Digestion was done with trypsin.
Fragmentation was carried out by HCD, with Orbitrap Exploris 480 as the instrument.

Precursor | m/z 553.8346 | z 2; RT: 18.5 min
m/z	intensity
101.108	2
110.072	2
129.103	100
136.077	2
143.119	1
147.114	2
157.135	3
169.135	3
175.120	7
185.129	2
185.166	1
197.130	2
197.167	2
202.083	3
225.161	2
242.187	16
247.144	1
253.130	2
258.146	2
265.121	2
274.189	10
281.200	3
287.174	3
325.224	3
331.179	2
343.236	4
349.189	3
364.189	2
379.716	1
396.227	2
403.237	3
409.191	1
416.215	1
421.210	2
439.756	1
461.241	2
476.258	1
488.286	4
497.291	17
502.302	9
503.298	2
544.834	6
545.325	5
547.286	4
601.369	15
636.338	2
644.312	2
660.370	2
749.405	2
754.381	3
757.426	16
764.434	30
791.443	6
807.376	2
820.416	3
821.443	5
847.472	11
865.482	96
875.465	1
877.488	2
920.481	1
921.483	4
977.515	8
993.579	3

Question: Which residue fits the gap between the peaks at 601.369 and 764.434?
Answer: Taking the difference yields 163.065, in agreement with tyrosine (Y), residue mass 163.063.

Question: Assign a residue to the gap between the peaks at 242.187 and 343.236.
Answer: With a residue mass of 101.048, threonine (T) matches the gap of 101.049.

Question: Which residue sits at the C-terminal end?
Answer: Arginine, i.e. R.

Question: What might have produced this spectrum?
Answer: IKTYVVEVR - high

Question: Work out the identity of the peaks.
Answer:
y7	865.48
y6	764.43
y8++	497.29
b2	242.19
y5	601.37
y7-H2O	847.47
y2	274.19
y4	502.30
y1	175.12
prec-H2O++	544.83
prec-NH3++	545.33
b3	343.24
b4-H2O	488.29
y8	993.58
b3-H2O	325.22
Imm-Y	136.08
Imm-K	101.11
internal-TYV	364.19
b2-NH3	225.16
internal-TY	265.12
Apparently also in the isolation window: KGYPISGLDR/2 at m/z 553.31, with b3 349.19, y5 547.29, y6 660.37, y7 757.43, y9 977.52